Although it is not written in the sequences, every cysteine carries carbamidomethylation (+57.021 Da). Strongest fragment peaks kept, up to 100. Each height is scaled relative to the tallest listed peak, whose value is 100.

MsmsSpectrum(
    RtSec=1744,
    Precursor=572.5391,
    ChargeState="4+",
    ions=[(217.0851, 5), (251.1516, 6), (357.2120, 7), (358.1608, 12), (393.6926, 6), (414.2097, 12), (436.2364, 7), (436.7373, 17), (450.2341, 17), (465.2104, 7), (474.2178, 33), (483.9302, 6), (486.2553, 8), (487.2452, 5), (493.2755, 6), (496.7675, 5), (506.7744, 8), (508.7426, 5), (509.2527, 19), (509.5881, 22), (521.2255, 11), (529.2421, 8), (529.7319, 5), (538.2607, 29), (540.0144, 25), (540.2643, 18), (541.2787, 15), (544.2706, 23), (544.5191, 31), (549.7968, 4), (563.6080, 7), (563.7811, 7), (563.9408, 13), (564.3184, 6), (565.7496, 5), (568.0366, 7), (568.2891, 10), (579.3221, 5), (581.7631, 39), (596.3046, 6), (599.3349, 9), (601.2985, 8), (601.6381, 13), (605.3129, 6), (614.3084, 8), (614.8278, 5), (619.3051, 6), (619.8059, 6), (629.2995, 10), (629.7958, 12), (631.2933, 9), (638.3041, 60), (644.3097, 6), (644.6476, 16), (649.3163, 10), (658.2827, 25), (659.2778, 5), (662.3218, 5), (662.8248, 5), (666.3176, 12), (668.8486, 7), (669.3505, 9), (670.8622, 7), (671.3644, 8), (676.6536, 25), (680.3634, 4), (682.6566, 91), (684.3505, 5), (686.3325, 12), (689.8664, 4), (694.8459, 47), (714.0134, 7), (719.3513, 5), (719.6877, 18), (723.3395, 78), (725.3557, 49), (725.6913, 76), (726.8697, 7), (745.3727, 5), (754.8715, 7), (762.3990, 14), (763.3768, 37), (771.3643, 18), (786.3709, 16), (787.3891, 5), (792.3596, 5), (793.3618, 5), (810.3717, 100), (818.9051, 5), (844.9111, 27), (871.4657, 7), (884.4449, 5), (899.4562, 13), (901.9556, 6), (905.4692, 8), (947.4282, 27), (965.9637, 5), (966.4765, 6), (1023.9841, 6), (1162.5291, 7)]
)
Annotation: 357.21: b3, 358.16: internal-DEL, 414.21: internal-LYH, 450.23: b7²⁺, 465.21: y8-H2O²⁺, 474.22: y8²⁺, 486.26: b4, 506.77: b8²⁺, 509.25: y13³⁺, 509.59: y13³⁺ iso1, 521.23: internal-DELY, 529.24: y9-H2O²⁺, 529.73: y9-NH3²⁺, 538.26: y4, 541.28: b14³⁺, 544.27: y18⁴⁺, 544.52: y18⁴⁺ iso1, 563.61: y14³⁺, 563.94: y14³⁺ iso1, 568.04: precursor-H2O⁴⁺, 568.29: precursor-NH3⁴⁺, 581.76: y10²⁺, 599.33: b5, 601.30: y15³⁺, 601.64: y15³⁺ iso1, 629.30: y11-H2O²⁺, 629.80: y11-NH3²⁺, 638.30: y11²⁺, 644.31: y16³⁺, 666.32: y5, 670.86: b11²⁺, 671.36: b11²⁺ iso1, 682.66: y17³⁺, 686.33: y12-NH3²⁺, 694.85: y12²⁺, 723.34: y6, 725.36: y18³⁺, 725.69: y18³⁺ iso1, 745.37: b6-NH3, 762.40: b6, 763.38: y13²⁺, 792.36: y7-H2O, 810.37: y7, 844.91: y14²⁺, 871.47: a7, 899.46: b7, 947.43: y8, 965.96: y16²⁺, 1162.53: y10
Plausible peptides:
* LKDELYHIISQHSGQSFER	0.99
Formula: C101H155N29O32
Calculated mass: 2286.1393 Da
Matched intensity: 72%
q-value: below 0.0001

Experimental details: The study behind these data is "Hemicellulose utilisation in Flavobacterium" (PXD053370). The sample derives from Flavobacterium sp. F52. Whole-cell proteomics of Flavobacterium strains grown on xyloglucan versus glucose as sole carbon source to identify the machinery for xyloglucan utilisation. Triplicate cultures were compared by label-free quantification, revealing an induced polysaccharide utilisation locus (XyGUL). Recorded for this sample: strain: DSM2064 (UW101); material: whole cells; medium: minimal A medium with xyloglucan. The proteins underwent trypsin digestion. Analysis was carried out on Orbitrap Fusion.